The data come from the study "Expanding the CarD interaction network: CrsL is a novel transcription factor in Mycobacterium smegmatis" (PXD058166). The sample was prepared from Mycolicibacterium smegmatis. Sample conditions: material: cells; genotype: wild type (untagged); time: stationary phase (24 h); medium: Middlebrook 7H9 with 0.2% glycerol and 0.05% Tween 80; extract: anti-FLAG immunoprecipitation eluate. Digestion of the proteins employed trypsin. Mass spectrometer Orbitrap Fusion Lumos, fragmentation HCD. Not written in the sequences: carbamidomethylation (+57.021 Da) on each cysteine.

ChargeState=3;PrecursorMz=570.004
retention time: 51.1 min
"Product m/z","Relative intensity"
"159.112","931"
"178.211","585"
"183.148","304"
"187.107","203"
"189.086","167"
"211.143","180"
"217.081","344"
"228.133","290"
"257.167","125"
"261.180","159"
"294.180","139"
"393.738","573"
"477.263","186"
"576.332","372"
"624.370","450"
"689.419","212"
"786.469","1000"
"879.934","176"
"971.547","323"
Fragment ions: 159.112 is internal-VS-CO, 183.148 is internal-PI-CO, 187.107 is internal-VS, 211.143 is internal-PI, 228.133 is b2, 393.738 is y8²⁺, 477.263 is y5, 576.332 is y6, 624.370 is b6, 689.419 is y7, 786.469 is y8, 971.547 is y10
Candidates:
  INVSPIINAPLVTTGAK (90%)
Modified residues: none | Molecular formula: C77H134N20O23 | Calculated mass: 1706.9931 Da | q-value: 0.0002 | Residues whose order the peaks leave open: I1-N2, V3-I6, N8-A9, T13-K17